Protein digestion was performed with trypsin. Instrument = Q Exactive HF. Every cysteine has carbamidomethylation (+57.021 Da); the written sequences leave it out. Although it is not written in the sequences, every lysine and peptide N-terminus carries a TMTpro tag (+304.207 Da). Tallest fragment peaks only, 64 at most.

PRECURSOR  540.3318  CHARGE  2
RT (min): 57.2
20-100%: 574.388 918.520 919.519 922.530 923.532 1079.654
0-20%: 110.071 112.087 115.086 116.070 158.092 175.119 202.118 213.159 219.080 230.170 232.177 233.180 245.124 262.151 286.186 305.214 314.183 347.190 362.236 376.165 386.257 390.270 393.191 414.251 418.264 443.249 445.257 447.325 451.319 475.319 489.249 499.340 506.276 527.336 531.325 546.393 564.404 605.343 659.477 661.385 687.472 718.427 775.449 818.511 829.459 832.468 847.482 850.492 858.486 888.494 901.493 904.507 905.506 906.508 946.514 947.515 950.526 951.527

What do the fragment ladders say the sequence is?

At charge 2+, a precursor m/z of 540.3318 gives a neutral mass of 1078.649 Da.

y series | from C-terminus | start H2O + H+ (19.018):
y1 175.119: +156.101 = R
y2 262.151: +87.032 = S
y3 393.191: +131.040 = M
y4 506.276: +113.085 = L/I
y5 605.343: +99.067 = V
y6 718.427: +113.084 = L/I
Final y -> MH+: 361.23 = G with the terminal +304.21

b fragments, read from the N-terminus, starting with one proton (1.007):
b1 362.236: +361.229 = G with the terminal +304.21
b2 475.319: +113.083 = L/I
b3 574.388: +99.069 = V
b4 687.472: +113.084 = L/I
b5 818.511: +131.039 = M
MH+ minus water minus the last b ion: 243.13 = maybe R + S; order not shown

The peptide comes out as GLVLMSR, calculated mass 1078.649 Da. Note that the steps do not separate L from I.

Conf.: 99%
What each peak is:
- imm. R-NH3, 112.087
- y(1)-NH3, 158.092
- y(1), 175.119
- y(2)-NH3, 245.124
- y(2), 262.151
- intact tag, 305.214
- b(1), 362.236
- y(3)-NH3, 376.165
- y(3), 393.191
- a(2), 447.325
- b(2), 475.319
- y(4)-NH3, 489.249
- y(4), 506.276
- parent-H2O 2+, 531.325
- a(3), 546.393
- b(3), 574.388
- y(5), 605.343
- a(4), 659.477
- b(4), 687.472
- y(6), 718.427
- b(5), 818.511
- parent, 1079.654